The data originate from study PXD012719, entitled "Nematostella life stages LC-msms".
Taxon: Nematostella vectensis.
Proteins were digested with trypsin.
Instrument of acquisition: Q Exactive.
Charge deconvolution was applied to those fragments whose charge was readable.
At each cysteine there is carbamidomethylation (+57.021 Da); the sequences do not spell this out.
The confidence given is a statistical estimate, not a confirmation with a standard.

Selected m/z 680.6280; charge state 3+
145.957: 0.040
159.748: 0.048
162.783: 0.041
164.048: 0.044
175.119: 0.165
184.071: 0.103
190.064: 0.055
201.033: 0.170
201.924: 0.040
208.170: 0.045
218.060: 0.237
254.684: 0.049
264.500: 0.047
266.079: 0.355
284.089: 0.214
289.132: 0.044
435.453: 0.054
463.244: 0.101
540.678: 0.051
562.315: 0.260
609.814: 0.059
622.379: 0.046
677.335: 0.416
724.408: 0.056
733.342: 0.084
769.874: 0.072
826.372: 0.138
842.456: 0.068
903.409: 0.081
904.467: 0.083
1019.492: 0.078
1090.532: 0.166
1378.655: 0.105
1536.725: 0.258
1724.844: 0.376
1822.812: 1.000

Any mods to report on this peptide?
No.

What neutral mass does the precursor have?
Neutral mass = 3 × (m/z − 1.00728) = 2038.862 Da.

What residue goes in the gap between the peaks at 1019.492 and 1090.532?
The distance between the peaks is 71.040, which fits the residue mass of alanine (A), 71.037.

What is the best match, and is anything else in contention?
GCGNDASCKADNIDVCKR
Confidence in the match: secure

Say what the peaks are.
  1822.81 y16
  677.34 y5
  562.32 y4
  1536.73 y13
  218.06 b2
  1090.53 y9
  175.12 y1
  826.37 y14^2+
  1378.66 y11
  463.24 y3
  733.34 y12^2+
  904.47 y7
  903.41 y16-17^2+
  1019.49 y8
  609.81 y10^2+
  190.06 a2
  289.13 int CK

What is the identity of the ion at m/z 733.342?
The ion at m/z 733.342 is y12^2+, corresponding to the last 12 residues (SCKADNIDVCKR), charge 2+.